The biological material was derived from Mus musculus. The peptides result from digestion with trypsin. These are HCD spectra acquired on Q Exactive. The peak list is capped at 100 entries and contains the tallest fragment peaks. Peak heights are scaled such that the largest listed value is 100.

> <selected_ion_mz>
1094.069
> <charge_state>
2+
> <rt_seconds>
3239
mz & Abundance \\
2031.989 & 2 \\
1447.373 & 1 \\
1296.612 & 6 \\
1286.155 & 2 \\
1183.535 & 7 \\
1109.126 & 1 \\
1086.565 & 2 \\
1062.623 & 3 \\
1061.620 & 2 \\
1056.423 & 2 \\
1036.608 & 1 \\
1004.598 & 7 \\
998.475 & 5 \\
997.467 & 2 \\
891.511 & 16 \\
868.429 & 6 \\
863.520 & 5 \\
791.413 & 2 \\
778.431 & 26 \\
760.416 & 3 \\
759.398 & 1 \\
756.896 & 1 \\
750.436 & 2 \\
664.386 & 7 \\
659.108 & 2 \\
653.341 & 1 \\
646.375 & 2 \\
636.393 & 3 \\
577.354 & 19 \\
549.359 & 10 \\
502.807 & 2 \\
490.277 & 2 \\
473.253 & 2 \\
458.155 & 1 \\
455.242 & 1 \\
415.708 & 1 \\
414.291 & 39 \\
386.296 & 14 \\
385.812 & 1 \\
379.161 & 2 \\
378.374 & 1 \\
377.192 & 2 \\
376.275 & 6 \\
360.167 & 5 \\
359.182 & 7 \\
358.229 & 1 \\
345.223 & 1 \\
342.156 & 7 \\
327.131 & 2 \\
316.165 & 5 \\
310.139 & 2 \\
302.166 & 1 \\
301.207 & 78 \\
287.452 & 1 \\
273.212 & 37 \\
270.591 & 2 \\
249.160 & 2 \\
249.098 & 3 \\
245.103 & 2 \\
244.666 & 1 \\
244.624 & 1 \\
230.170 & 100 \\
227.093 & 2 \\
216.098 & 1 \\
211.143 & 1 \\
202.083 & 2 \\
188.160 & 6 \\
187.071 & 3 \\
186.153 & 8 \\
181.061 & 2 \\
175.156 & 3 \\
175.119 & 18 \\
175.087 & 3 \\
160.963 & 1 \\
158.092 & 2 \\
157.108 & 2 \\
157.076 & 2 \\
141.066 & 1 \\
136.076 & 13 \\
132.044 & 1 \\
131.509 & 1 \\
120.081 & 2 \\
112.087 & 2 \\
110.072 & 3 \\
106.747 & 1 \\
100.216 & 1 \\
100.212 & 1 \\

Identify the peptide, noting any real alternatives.
1. [+229.1629]-ALYSNILGEENTYLW[+15.9949]R: 0.90

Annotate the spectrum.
{"R-17 immonium": 112.087, "Y immonium": 136.076, "y(1)-18": 157.108, "y(1)-17": 158.092, "y(1)": 175.119, "internal GE": 187.071, "internal SN": 202.083, "internal NT": 216.098, "intact tag": 230.170, "a(1)": 273.212, "b(1)": 301.207, "internal LW[+15.9949]": 316.165, "y(2)-18": 359.182, "y(2)-17": 360.167, "y(2)": 377.192, "internal NTY": 379.161, "a(2)": 386.296, "b(2)": 414.291, "y(3)-17": 473.253, "y(3)": 490.277, "a(3)": 549.359, "b(3)": 577.354, "a(4)": 636.393, "b(4)-18": 646.375, "y(4)": 653.341, "b(4)": 664.386, "a(5)": 750.436, "b(5)-18": 760.416, "b(5)": 778.431, "a(6)": 863.520, "y(6)": 868.429, "b(6)": 891.511, "y(7)": 997.467, "b(7)": 1004.598, "b(8)": 1061.620, "b(8) iso1": 1062.623, "y(9)": 1183.535, "y(10)": 1296.612}

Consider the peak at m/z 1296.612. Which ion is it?
Ion y(10) is the peak at m/z 1296.612: the last 10 residues (LGEENTYLWR), charge 1+.

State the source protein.
Solute carrier family 25 member 3 (Slc25a3, Q8VEM8), residues 141 to 156.

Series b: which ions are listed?
b1, b2, b3, b4, b5, b6, b7 and b8.

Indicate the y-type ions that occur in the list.
y1, y2, y3, y4, y6, y7, y9 and y10.